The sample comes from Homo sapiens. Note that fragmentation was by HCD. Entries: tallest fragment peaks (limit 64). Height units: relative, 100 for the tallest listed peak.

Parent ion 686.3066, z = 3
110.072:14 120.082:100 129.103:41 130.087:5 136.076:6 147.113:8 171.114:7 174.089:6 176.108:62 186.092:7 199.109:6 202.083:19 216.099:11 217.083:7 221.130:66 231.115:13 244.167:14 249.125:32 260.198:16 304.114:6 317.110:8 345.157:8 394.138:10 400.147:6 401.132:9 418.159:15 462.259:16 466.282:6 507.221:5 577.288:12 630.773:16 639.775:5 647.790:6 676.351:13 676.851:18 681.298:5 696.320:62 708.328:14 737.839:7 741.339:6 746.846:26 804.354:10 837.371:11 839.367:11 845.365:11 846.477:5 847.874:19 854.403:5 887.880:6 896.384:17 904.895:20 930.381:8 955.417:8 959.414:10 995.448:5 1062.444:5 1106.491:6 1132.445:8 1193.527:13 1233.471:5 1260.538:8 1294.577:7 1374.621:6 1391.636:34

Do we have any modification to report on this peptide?
Negative.

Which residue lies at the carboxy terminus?
L/I (leucine or isoleucine).

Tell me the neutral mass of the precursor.
A neutral mass of 2055.898 Da follows from (m/z − 1.00728) × 3.

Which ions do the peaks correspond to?
120.08 immonium F; 221.13 a2; 696.32 y12^2; 1391.64 y12; 249.13 b2; 746.85 y13^2; 904.90 y16^2; 847.87 y15^2; 202.08 int. NS; 896.38 y16-17^2; 260.20 y2; 462.26 y4; 418.16 int. TNSD; 708.33 y6; 110.07 immonium H; 1193.53 y10; 231.12 b2-18; 577.29 y5; 216.10 int. TN; 839.37 y15-17^2; 804.35 y14^2; 959.41 y8; 345.16 b3-18; 955.42 y17^2; 317.11 int. NSD; 217.08 int. DT; 171.11 int. TP-28; 737.84 y13-18^2; 1294.58 y11; 174.09 int. NS-28; 1106.49 y9; 199.11 int. TP; 1374.62 y12-17; 647.79 y11^2; 304.11 int. SDT

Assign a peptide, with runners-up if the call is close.
1. FTNSDTPTSFNHMDSDKL [99%]

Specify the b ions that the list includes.
b2.

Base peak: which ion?
Peak m/z 120.082 -> immonium F: the immonium ion of phenylalanine.

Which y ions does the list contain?
y2, y4, y5, y6, y8, y9, y10, y11, y12, y13, y14, y15, y16 and y17.

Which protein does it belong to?
Torsin-1A-interacting protein 2 (TOR1AIP2, Q8NFQ8), residues 426 to 443.